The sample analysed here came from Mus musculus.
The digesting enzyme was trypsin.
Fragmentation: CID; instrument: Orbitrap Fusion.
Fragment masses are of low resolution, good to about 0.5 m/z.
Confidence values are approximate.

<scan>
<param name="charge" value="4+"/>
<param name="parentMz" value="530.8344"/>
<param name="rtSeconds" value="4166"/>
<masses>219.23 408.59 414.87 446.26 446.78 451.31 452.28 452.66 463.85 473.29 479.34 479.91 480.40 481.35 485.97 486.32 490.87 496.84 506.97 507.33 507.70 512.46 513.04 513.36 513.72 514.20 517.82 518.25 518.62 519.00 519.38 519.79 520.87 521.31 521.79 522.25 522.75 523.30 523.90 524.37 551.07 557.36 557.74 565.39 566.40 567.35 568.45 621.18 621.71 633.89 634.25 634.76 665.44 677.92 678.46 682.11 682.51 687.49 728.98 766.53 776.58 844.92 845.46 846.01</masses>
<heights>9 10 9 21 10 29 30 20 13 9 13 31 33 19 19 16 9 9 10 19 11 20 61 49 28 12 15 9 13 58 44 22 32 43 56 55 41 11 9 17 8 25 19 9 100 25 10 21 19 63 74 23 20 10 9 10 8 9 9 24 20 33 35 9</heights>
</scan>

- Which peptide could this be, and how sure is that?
  FK[iTRAQ8plex]GK[iTRAQ8plex]ATLTVDK[iTRAQ8plex]
Estimated probability: 0.98
Also possible: -

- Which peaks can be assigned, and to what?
  451.31 -> y1; 490.87 -> y6++; 519.38 -> b9+++; 566.40 -> y2; 567.35 -> y2 iso1; 621.71 -> b6++; 665.44 -> y3; 677.92 -> b7++; 766.53 -> y4

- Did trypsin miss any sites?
  2 found, after K2 and K4.

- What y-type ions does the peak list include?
  y1, y2, y3, y4 and y6.